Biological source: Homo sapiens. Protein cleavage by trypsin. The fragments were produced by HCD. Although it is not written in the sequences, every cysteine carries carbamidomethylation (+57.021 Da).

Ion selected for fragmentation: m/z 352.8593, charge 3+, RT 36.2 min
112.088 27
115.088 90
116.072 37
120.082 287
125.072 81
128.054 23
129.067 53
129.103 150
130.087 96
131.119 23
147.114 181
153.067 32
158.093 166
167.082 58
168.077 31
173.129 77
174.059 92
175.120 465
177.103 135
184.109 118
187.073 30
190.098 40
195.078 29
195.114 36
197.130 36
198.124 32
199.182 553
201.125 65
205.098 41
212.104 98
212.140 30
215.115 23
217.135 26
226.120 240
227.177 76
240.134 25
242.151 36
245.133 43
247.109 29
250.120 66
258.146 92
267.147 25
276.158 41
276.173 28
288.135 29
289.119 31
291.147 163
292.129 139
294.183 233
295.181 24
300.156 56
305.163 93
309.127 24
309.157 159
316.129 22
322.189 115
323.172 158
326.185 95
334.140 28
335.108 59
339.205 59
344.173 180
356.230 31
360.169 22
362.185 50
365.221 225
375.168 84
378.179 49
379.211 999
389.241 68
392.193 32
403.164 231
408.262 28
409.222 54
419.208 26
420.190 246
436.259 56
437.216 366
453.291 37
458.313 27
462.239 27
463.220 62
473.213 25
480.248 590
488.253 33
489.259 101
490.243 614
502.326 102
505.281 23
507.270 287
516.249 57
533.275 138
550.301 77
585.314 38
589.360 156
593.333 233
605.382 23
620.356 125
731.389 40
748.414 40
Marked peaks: 112.088 [immonium R-NH3]; 120.082 [immonium F]; 158.093 [y_1-NH3+]; 175.120 [y_1+]; 177.103 [int GF-CO]; 184.109 [a_2+]; 195.078 [b_2-NH3+]; 195.114 [int PP]; 198.124 [int PQ-CO]; 205.098 [int GF]; 212.104 [b_2+]; 226.120 [int PQ]; 242.151 [int QL]; 291.147 [b_3-H2O+]; 292.129 [b_3-NH3+]; 305.163 [y_2-NH3+]; 309.157 [b_3+]; 322.189 [y_2+]; 323.172 [int PPQ]; 339.205 [int PQL]; 362.185 [y_3-NH3+]; 379.211 [y_3+]; 409.222 [a_4+]; 419.208 [b_4-H2O+]; 420.190 [b_4-NH3+]; 436.259 [int PPQL]; 437.216 [b_4+]; 489.259 [y_4-H2O+]; 490.243 [y_4-NH3+]; 507.270 [y_4+]; 533.275 [b_5-NH3+]; 550.301 [b_5+]; 620.356 [y_5+]; 731.389 [y_6-NH3+]; 748.414 [y_6+]
Proposed peptide: NPPQLQGFR
Est. probability: 99%
Modified residues: none
Molecular formula: C47H73N15O13
Monoisotopic mass: 1055.5512 Da
Cleavages seen: 7 of 8
From protein: Signal transducer and activator of transcription 2 (STAT2, P52630)
Species: Homo sapiens
Neutral mass: 1055.556 Da
Residues whose order the peaks leave open: N1-P2